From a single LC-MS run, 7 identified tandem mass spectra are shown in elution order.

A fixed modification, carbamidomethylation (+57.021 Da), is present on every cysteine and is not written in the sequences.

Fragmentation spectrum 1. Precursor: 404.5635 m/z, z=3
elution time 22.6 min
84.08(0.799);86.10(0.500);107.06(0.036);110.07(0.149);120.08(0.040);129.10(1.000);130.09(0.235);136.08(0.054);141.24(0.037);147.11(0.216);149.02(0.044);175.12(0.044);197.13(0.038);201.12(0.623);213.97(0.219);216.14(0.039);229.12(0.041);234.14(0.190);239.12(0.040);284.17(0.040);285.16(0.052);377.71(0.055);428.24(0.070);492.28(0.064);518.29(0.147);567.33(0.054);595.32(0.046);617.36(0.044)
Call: DLKTHVNGISK
Confidence: 99%
Formula: C52H90N16O17
Precursor neutral mass: 1210.669 Da
Order taken from the database: D1-L2, N7-I9
Peak annotations: 129.10 (y1-18) | 84.08 (Imm-K-17) | 201.12 (a2) | 86.10 (Imm-L/I) | 130.09 (y1-17) | 147.11 (y1) | 234.14 (y2) | 110.07 (Imm-H) | 518.29 (y5) | 428.24 (y8^2+) | 492.28 (y9^2+) | 377.71 (y7^2+) | 285.16 (int NGI) | 595.32 (b5) | 617.36 (y6) | 229.12 (b2) | 239.12 (int TH) | 216.14 (y2-18)

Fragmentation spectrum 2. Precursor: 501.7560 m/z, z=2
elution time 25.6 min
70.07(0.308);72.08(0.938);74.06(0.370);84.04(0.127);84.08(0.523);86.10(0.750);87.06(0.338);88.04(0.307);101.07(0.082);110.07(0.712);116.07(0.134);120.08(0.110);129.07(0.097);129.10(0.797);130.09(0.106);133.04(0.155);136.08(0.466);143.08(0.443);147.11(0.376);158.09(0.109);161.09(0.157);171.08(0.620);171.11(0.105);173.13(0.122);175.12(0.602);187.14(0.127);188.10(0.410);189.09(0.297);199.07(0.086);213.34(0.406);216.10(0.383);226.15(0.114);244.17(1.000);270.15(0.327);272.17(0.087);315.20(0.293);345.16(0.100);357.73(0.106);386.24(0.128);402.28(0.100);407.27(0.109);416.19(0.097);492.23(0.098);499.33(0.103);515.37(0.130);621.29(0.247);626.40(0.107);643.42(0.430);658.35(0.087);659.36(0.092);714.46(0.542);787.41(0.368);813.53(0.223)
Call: NTGACIAAPK
Confidence: 99%
Formula: C41H71N13O14S
Precursor neutral mass: 1001.497 Da
Order taken from the database: N1-T2, G3-A4
Peak annotations: 244.17 (y2) | 129.10 (y1-18) | 86.10 (Imm-L/I) | 84.08 (Imm-K-17) | 188.10 (a2) | 216.10 (b2) | 147.11 (y1) | 74.06 (Imm-T) | 787.41 (y8) | 87.06 (a1) | 70.07 (Imm-P) | 315.20 (y3) | 133.04 (Imm-C(cam)) | 386.24 (y4) | 226.15 (y2-18) | 130.09 (y1-17) | 499.33 (y5) | 345.16 (int ACI) | 416.19 (int ACIA) | 659.36 (y6) | 199.07 (b2-17)

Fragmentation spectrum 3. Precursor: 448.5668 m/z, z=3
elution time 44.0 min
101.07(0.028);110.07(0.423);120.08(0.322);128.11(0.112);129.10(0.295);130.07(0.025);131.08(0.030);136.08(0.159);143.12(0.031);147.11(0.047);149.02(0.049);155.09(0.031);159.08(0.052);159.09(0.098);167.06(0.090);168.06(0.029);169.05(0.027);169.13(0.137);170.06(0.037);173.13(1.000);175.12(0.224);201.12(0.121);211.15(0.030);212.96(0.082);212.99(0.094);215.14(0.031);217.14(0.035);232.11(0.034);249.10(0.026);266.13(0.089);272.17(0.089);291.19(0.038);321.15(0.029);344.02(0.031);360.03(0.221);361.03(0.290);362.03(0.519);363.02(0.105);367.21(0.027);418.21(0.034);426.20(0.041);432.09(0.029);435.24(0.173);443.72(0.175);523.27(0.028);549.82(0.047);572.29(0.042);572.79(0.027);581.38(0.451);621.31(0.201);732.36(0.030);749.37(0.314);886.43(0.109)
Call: SITGVHQWPYR
Confidence: 99%
Formula: C62H90N18O16
Precursor neutral mass: 1342.679 Da
Order taken from the database: S1-I2, T3-V5, P9-Y10
Peak annotations: 173.13 (a2) | 110.07 (Imm-H) | 749.37 (y5) | 175.12 (y1) | 621.31 (y4) | 443.72 (y6^2+) | 435.24 (y3) | 136.08 (Imm-Y) | 201.12 (b2) | 886.43 (y6) | 159.09 (Imm-W) | 266.13 (int HQ) | 159.08 (int TG) | 572.29 (y9^2+) | 418.21 (y3-17) | 215.14 (int IT) | 131.08 (int TG-28) | 321.15 (y2-17) | 101.07 (Imm-Q)

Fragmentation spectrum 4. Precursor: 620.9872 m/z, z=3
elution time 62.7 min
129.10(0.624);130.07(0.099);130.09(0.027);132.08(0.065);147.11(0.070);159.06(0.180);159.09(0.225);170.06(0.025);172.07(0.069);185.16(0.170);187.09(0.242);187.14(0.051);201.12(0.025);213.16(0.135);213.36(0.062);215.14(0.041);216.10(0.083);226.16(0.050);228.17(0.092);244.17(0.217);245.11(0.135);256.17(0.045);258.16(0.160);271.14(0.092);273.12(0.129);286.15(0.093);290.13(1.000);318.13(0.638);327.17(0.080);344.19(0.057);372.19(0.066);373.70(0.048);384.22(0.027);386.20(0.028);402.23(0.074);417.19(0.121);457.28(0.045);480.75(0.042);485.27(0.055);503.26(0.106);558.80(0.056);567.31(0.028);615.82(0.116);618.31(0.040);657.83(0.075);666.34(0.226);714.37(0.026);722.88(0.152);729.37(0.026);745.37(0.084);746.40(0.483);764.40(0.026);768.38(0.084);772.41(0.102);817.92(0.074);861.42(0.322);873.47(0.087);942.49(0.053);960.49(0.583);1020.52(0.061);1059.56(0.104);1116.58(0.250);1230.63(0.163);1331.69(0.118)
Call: MWVLTNGVVDSRPCVK
Confidence: 99%
Formula: C81H133N23O23S2
Precursor neutral mass: 1859.940 Da
Order taken from the database: M1-W2, S11-R12, P13-V15
Peak annotations: 290.13 (a2) | 318.13 (b2) | 129.10 (y1-18) | 960.49 (y8) | 746.40 (y6) | 861.42 (y7) | 1116.58 (y10) | 666.34 (y12^2+) | 159.09 (Imm-W) | 185.16 (int VL-28) | 1230.63 (y11) | 258.16 (int WV-28) | 722.88 (y13^2+) | 213.16 (int VL) | 273.12 (int TNG) | 417.19 (b3) | 1331.69 (y12) | 615.82 (y11^2+) | 503.26 (y4) | 1059.56 (y9) | 772.41 (y14^2+) | 286.15 (int WV) | 228.17 (y2-18) | 271.14 (int NGV) | 745.37 (b6) | 216.10 (int TN) | 657.83 (y12-17^2+) | 147.11 (y1) | 172.07 (int NG) | 372.19 (int TNGV) | 558.80 (y10^2+) | 942.49 (y8-18) | 187.14 (int LT-28) | 373.70 (y6^2+) | 256.17 (int GVV) | 480.75 (y8^2+) | 215.14 (int LT) | 386.20 (int LTNG) | 130.09 (y1-17) | 714.37 (y13-17^2+) | 729.37 (y6-17)

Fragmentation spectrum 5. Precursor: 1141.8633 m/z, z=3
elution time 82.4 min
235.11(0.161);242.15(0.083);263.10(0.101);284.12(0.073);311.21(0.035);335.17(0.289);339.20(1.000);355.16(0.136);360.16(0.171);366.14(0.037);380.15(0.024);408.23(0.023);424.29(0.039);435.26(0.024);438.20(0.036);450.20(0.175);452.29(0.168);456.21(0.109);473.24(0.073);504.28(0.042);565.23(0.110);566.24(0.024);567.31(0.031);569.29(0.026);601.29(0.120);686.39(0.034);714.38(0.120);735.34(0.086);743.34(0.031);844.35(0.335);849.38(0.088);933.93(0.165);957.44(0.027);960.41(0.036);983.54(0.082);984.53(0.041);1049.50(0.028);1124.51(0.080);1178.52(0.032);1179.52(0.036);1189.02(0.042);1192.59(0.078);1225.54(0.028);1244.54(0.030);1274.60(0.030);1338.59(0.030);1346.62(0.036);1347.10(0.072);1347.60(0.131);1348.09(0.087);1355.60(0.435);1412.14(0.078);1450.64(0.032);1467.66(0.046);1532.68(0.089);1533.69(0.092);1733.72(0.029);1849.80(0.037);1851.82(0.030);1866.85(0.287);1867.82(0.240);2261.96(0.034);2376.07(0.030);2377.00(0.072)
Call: DFPLQLPQETLCDPTCREVFQNGLDDGMK
Confidence: 90%
Formula: C146H227N39O50S3
Precursor neutral mass: 3422.568 Da
Order taken from the database: D1-F2, P7-E9, T10-D13, P14-V19, F20-Q21, G23-L24, G27-K29
Peak annotations: 339.20 (int PLQ) | 1355.60 (y23^2+) | 335.17 (y3) | 1866.85 (y16) | 450.20 (y4) | 360.16 (b3) | 452.29 (int PLQL) | 933.93 (y16^2+) | 235.11 (a2) | 355.16 (int PQE) | 1347.60 (y23-17^2+ isotope) | 601.29 (b5) | 714.38 (b6) | 565.23 (y5) | 456.21 (int PQET) | 263.10 (b2) | 849.38 (y8) | 735.34 (y7) | 242.15 (int LQ) | 1124.51 (y10) | 1412.14 (y24^2+) | 473.24 (b4) | 1347.10 (y23-17^2+) | 1467.66 (y25-17^2+) | 960.41 (y9-17) | 686.39 (a6) | 1178.52 (y20^2+) | 569.29 (int PQETL)

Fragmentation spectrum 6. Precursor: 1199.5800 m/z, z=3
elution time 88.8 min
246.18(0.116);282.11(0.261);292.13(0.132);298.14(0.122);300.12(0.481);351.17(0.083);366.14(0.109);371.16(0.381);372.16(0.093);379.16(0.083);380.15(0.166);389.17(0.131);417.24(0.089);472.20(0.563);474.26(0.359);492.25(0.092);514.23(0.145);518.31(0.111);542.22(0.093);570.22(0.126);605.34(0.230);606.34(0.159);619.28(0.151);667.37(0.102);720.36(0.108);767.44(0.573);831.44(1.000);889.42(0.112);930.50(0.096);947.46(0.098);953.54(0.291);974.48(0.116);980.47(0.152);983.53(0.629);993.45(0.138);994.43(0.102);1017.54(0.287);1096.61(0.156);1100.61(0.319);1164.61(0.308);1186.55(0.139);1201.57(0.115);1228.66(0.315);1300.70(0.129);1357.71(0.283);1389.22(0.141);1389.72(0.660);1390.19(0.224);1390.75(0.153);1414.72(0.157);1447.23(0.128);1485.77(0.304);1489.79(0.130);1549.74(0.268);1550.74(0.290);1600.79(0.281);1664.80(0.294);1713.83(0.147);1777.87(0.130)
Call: YSSGFYDPIAVQSEFKIDGEAQFSVPM(+15.99)AVIER
Confidence: 90%
Formula: C163H242N38O52S
Precursor neutral mass: 3595.718 Da
Order taken from the database: Y1-F5, Y6-D7, P8-K16, G19-Q22, P26-V29, I30-R32
Peak annotations: 831.44 (y7) | 767.44 (y7-64) | 1100.61 (y10-64) | 1228.66 (y11-64) | 1164.61 (y10) | 1485.77 (y14-64) | 1664.80 (y15) | 953.54 (y9-64) | 1550.74 (y14 isotope) | 1017.54 (y9) | 1600.79 (y15-64) | 1549.74 (y14) | 514.23 (a5) | 1389.22 (y25^2+) | 292.13 (int SGF) | 1777.87 (y16) | 930.50 (y8) | 542.22 (b5) | 417.24 (y3) | 379.16 (int SSGF)

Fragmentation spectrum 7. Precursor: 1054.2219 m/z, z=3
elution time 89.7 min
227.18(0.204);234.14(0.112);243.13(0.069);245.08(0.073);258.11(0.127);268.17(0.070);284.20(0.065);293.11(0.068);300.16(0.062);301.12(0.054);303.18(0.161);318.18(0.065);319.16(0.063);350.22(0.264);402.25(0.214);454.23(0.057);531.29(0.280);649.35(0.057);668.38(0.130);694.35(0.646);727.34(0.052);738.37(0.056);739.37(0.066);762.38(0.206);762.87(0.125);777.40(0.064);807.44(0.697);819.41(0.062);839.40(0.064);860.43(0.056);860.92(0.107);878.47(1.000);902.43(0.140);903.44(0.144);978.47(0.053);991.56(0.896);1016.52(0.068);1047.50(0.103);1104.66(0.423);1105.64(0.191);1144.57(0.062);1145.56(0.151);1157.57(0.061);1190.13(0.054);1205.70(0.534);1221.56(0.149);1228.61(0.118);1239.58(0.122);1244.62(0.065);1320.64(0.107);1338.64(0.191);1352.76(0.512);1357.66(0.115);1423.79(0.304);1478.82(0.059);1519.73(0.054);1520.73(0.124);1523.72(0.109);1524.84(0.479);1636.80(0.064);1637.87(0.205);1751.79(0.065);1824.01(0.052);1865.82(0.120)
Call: VIHPAMQGGSSSSVNALTAFTLIALYEVQR
Confidence: 99%
Formula: C140H226N38O43S
Precursor neutral mass: 3159.644 Da
Order taken from the database: V1-H3, P4-M6, G8-S10, N15-A16, Q29-R30
Peak annotations: 878.47 (y7) | 991.56 (y8) | 807.44 (y6) | 694.35 (y5) | 1205.70 (y10) | 1352.76 (y11) | 1524.84 (y13) | 1104.66 (y9) | 1423.79 (y12) | 531.29 (y4) | 350.22 (b3) | 402.25 (y3) | 762.38 (b16^2+) | 227.18 (int LI) | 1338.64 (b14) | 303.18 (y2) | 1221.56 (b13-18) | 668.38 (y11-17^2+) | 1239.58 (b13) | 1523.72 (b16) | 860.92 (b18-17^2+) | 1320.64 (b14-18) | 1047.50 (b11-18) | 293.11 (int YE) | 777.40 (b7) | 1636.80 (b17) | 649.35 (b6) | 860.43 (b18-18^2+) | 978.47 (b10)

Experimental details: Sample: Dreissena polymorpha. The enzyme used for digestion was trypsin. Instrument: Q Exactive HF.